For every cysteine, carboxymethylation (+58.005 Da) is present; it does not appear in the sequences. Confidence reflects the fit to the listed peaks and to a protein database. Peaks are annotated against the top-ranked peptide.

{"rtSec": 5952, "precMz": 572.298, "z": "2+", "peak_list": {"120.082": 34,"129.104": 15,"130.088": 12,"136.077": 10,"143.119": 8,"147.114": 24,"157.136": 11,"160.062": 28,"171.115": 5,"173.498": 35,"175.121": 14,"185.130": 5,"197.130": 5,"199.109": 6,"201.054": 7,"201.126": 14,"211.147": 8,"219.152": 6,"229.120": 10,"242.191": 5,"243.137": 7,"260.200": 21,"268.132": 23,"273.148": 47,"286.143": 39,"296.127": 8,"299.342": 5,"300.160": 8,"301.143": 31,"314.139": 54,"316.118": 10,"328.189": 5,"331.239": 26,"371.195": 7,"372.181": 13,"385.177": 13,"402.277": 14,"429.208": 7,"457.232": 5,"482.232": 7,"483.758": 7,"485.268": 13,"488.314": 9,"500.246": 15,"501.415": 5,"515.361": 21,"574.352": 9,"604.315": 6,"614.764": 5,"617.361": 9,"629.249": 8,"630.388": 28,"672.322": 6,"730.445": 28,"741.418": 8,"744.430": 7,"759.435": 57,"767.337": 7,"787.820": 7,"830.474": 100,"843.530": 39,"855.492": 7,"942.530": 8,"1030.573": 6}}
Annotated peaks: 147.114 y1 +K, 260.200 y2 +L, 331.239 y3 +A, 402.277 y4 +A, 515.361 y5 +L, 630.388 y6 +D, 759.435 y7 +E, 830.474 y8 +A, 201.054 b2 +(+27.99)-DG, 314.139 b3 +L, 385.177 b4 +A, 629.249 b6 +ED, 129.104 y1-H2O, 130.088 y1-NH3, 242.191 y2-H2O, 741.418 y7-H2O, 296.127 b3-H2O, 286.143 a3, 143.119 GL-CO internal, 157.136 LA-CO internal, 171.115 GL internal, 185.130 LA internal, 201.126 DL-CO internal, 229.120 DL internal, 300.160 DLA internal, 316.118 AED internal, 371.195 GLAE internal
First choice: (+27.99)-DGLAEDLAALK
Certainty: probable
Alternatives: n/a
Modified residues: formylation on the N-terminus
Calculated monoisotopic mass: 1142.5819 Da
Matched intensity: 52%

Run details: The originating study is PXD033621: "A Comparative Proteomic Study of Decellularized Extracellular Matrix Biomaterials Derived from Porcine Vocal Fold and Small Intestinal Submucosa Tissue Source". Species: Sus scrofa. Digestion: trypsin. Analysis was carried out on Orbitrap Fusion.